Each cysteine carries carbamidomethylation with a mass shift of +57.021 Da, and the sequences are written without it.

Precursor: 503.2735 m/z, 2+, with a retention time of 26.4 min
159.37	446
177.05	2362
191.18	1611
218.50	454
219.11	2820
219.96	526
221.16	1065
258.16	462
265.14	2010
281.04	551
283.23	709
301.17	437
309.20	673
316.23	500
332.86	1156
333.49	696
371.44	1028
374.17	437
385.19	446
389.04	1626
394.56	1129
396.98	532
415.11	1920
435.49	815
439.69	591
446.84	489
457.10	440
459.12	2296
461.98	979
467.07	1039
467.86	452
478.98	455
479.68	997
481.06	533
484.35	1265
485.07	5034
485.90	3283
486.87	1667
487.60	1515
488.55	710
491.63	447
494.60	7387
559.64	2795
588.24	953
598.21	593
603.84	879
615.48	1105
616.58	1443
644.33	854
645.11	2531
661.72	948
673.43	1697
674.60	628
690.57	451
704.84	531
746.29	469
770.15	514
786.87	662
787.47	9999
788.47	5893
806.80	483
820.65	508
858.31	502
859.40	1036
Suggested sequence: FANGELNIK (99%)
Molecular formula: C45H72N12O14
Bonds covered: 6 of 8
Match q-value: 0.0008
Source protein: ribose-phosphate diphosphokinase (Tb11.02.0530, Q386K8)
Residues: 153-161
Organism: Trypanosoma brucei
Precursor neutral mass: 1004.532 Da
Explained peaks:
191.18 → a2
219.11 → b2
316.23 → b3-17
374.17 → y3
394.56 → y7^2
494.60 → precursor-18^2
616.58 → y5
673.43 → y6
674.60 → y6 M+1
746.29 → b7
787.47 → y7
788.47 → y7 M+1
859.40 → b8

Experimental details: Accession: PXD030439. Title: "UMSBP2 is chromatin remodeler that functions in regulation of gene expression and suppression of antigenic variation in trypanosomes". Organism of origin: Trypanosoma brucei. Recorded for this sample: material: cell lysate; treatment: affinity pull-down with TbUMSBP2 bait; extract: high-salt eluate, SDS-PAGE gel band, tryptic digest. Protease: trypsin. Setup: LTQ Orbitrap, CID. Fragments were measured at unit resolution, so match them within 0.5 m/z.